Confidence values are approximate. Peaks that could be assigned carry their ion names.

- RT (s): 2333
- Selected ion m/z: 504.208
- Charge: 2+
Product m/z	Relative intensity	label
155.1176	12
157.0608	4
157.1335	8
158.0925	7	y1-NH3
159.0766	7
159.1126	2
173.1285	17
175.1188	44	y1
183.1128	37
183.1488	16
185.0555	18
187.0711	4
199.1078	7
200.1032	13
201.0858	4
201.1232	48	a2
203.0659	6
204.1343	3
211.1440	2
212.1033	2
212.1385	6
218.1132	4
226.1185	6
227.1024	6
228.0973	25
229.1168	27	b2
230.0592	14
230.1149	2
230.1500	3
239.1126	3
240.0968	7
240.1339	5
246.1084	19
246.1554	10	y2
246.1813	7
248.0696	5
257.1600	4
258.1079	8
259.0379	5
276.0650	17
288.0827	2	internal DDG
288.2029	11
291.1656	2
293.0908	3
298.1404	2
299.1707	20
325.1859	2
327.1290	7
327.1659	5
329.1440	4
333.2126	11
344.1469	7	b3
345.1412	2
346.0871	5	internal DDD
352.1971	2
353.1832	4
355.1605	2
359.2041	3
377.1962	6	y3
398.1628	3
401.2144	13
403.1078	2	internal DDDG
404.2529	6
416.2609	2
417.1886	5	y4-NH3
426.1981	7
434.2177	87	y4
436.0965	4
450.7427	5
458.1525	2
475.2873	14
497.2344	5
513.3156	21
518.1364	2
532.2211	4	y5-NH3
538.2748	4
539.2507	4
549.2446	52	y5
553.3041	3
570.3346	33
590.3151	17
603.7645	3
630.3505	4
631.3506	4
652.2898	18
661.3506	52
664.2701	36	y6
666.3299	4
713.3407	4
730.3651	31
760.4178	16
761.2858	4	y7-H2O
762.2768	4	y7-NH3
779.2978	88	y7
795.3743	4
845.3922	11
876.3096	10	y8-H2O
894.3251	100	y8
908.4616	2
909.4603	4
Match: LDDDDGMAR (0.99)
Modified residues: none | Elemental formula: C38H62N12O18S | Monoisotopic mass: 1006.4026 Da | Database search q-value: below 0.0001 | Protein match: Rhamnosyl transferase (SPO3503, Q5LMR0) | Taxon: Ruegeria pomeroyi | Residues whose order the peaks leave open: none
Probable co-eluting peptide: SGTVADAASVK, 2+, precursor 503.26. Ions: b3 246.1084, y2 246.1813, y3 333.2126, y4 404.2529, y5 475.2873, y6 590.3151, y7 661.3506, y8 760.4178

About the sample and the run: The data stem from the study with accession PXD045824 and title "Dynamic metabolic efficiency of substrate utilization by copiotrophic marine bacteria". The study covers Alteromonas macleodii and Ruegeria pomeroyi DSS-3. Recorded for this sample: strain: DSS-3; material: cells; medium: acetate. Enzyme used for proteolysis: trypsin. The instrument in this experiment was Orbitrap Fusion.